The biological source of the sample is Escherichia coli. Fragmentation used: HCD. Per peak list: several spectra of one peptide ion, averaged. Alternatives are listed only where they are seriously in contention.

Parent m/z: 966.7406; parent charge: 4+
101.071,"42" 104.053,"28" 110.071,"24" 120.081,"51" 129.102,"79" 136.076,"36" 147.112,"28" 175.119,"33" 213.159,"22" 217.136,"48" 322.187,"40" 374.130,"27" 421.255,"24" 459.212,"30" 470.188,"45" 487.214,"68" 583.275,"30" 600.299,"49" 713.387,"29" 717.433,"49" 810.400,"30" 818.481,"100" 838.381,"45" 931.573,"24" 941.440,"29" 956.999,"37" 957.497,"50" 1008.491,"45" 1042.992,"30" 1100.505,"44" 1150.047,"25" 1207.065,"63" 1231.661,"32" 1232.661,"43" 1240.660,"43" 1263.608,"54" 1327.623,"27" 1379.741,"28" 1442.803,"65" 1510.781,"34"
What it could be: {"SGDNIILN[+0.9840]MPN[+0.9840]NVTFDSSSATLKPAGANTLTGVAMVLK": "35%", "SGDNIILN[+0.9840]MPNN[+0.9840]VTFDSSSATLKPAGANTLTGVAMVLK": "25%", "SGDNIILNMPN[+0.9840]N[+0.9840]VTFDSSSATLKPAGANTLTGVAMVLK": "25%"}
The peaks do not settle the modification site.
Organism: Escherichia coli
Identified fragments (top candidate):
101.071,"42" [?] 104.053,"28" [imm(M)] 110.071,"24" [?] 120.081,"51" [imm(F)] 129.102,"79" [y1-H2O] 136.076,"36" [?] 147.112,"28" [y1] 175.119,"33" [?] 213.159,"22" [internal VL] 217.136,"48" [?] 322.187,"40" [?] 374.130,"27" [b4] 421.255,"24" [?] 459.212,"30" [?] 470.188,"45" [b5-NH3] 487.214,"68" [b5] 583.275,"30" [b6-NH3] 600.299,"49" [b6] 713.387,"29" [b7] 717.433,"49" [y7] 810.400,"30" [b8-H2O] 818.481,"100" [y8] 838.381,"45" [?] 931.573,"24" [y9] 941.440,"29" [b9-H2O] 956.999,"37" [?] 957.497,"50" [?] 1008.491,"45" [?] 1042.992,"30" [?] 1100.505,"44" [?] 1150.047,"25" [?] 1207.065,"63" [?] 1231.661,"32" [y25-H2O^2] 1232.661,"43" [?] 1240.660,"43" [y25^2] 1263.608,"54" [?] 1327.623,"27" [?] 1379.741,"28" [?] 1442.803,"65" [y15] 1510.781,"34" [?]